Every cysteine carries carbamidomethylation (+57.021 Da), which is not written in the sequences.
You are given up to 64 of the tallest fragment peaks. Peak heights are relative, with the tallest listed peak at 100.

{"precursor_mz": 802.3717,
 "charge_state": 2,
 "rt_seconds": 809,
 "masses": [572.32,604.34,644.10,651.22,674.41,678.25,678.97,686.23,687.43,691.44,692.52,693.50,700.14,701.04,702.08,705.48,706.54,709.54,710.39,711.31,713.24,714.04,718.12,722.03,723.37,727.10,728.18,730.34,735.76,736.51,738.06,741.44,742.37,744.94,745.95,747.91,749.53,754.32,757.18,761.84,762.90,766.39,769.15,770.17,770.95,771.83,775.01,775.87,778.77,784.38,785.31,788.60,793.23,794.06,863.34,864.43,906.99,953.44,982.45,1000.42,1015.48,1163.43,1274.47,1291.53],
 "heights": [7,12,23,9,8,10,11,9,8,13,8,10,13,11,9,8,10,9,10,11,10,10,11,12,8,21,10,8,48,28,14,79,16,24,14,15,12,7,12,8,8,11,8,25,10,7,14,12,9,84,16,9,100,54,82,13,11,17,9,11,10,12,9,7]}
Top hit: LAKQYHPDSGSNTAD, firm
Mods: none; Elemental formula: C67H102N20O26; Monoisotopic mass: 1602.7274 Da; Matched intensity: 40%; Bond coverage: 8 of 14; Specificity: one end was not made by the enzyme; Order taken from the database: L1-A2, S9-A14
Ions assigned:
- 604.34: b5
- 651.22: y7
- 710.39: y13^2
- 723.37: b6-H2O
- 735.76: b14^2
- 741.44: b6
- 742.37: b6+i
- 766.39: y8
- 793.23: p-H2O^2
- 863.34: y9
- 864.43: y9+i
- 953.44: b8
- 1000.42: y10
- 1163.43: y11
- 1274.47: y12-NH3
- 1291.53: y12

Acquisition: Synthetic tryptic peptide pools, 1 h LC gradient, Orbitrap Fusion Lumos, DDA with HCD, ion trap CID, ETD fragmentation methods. Experimental condition: run type: standard; material: synthetic tryptic peptide pool. Precursors were fragmented using CID. Expect fragment mass errors of up to 0.5 m/z. The peptides are synthetic standards.